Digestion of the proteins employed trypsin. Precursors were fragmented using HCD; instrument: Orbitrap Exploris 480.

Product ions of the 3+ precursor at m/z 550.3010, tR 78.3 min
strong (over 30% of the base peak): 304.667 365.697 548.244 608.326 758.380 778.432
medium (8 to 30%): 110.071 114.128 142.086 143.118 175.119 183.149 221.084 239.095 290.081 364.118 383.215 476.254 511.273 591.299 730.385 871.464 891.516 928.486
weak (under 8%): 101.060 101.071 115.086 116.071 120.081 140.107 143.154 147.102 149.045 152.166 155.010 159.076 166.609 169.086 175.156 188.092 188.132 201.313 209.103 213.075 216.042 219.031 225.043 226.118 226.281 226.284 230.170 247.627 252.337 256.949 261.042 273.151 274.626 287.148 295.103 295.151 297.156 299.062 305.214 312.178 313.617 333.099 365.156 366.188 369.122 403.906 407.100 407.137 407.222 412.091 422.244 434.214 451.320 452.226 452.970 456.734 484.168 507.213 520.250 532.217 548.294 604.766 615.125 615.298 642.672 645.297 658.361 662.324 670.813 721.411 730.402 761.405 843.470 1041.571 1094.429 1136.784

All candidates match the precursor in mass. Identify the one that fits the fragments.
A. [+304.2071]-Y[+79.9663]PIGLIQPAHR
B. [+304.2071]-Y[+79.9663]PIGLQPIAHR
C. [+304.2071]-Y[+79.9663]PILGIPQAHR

The answer is [+304.2071]-Y[+79.9663]PILGIPQAHR, option C. How many b and y ions match? 12 for A, 9 for B and 15 for C.

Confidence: high
Peak labels:
y1+: 175.12
y2+: 312.18
y3+: 383.22
y4+: 511.27
y5+: 608.33
y5++: 304.67
y6+: 721.41
y7+: 778.43
y8+: 891.52
b1+: 548.24
b2+: 645.30
b3+: 758.38
b4+: 871.46
b5+: 928.49
b6+: 1041.57
y2-NH3+: 295.15
y3-NH3+: 366.19
y4-NH3++: 247.63
y5-NH3+: 591.30
y7-NH3+: 761.41
a1+: 520.25
a3+: 730.39
a4+: 843.47
internal AH: 209.10
internal PQ: 226.12
internal PQA: 297.16
internal PQAH: 434.21
imm. Q: 101.07
imm. H: 110.07
imm. Y(ph): 216.04
intact tag: 305.21